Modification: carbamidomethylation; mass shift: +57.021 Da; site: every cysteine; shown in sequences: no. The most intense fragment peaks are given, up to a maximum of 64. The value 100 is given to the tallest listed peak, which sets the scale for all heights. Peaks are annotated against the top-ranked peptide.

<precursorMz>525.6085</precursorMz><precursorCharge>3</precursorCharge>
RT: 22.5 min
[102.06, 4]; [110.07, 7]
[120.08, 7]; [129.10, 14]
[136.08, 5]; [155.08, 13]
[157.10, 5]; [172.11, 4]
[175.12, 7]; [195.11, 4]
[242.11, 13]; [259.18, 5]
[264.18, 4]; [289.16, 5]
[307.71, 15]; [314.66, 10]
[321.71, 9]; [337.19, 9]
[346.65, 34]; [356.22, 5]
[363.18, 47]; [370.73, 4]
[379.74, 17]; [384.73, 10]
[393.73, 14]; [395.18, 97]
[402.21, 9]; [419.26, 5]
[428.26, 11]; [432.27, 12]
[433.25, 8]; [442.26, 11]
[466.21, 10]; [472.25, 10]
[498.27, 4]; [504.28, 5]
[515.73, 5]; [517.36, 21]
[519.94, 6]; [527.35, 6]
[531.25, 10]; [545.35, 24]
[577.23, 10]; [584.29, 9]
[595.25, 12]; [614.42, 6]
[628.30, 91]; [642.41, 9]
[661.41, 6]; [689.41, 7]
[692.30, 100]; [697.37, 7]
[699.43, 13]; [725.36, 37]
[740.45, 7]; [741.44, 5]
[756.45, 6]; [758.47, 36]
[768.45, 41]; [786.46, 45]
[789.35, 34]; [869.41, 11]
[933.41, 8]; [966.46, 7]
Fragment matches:
175.12: y1 +R
466.21: y4 +SM[Oxidation]G
595.25: y5 +E
692.30: y6 +P
346.65: y6 2+
789.35: y7 +P
395.18: y7 2+
933.41: y9 +GS
515.73: y10 2+ +P
432.27: b3 +RFK
545.35: b4 +I
642.41: b5 +P
321.71: b5 2+
699.43: b6 +G
786.46: b7 +S
393.73: b7 2+
442.26: b8 2+ +P
402.21: y4-CH4SO
531.25: y5-CH4SO
628.30: y6-CH4SO
314.66: y6-CH4SO 2+
725.36: y7-CH4SO
363.18: y7-CH4SO 2+
869.41: y9-CH4SO
966.46: y10-CH4SO
527.35: b4-H2O
264.18: b4-H2O 2+
768.45: b7-H2O
384.73: b7-H2O 2+
433.25: b8-H2O 2+
517.36: a4
758.47: a7
504.28: p-CH4SO 3+
155.08: int(PG)
195.11: int(PP)
242.11: int(PGS)
102.06: imm. E
120.08: imm. F
Rank 1: RFKIPGSPPESM[Oxidation]GR
Confidence: 0.99
Modifications: oxidation on M12 | Molecular formula: C68H111N21O20S | Calculated mass: 1573.8035 Da | Backbone bonds with an ion: 9 of 13 | Organism: Homo sapiens | Order not fixed by the main ion series: R1-K3, S11-G13

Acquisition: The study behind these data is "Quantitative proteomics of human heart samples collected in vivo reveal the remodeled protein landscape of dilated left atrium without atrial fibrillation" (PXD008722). Sample: Homo sapiens. Recorded for this sample: material: right atrium biopsy; clinical group: mitral valve regurgitation; fraction: 3. The digest was prepared with trypsin. Fragmentation: HCD; instrument: Q Exactive.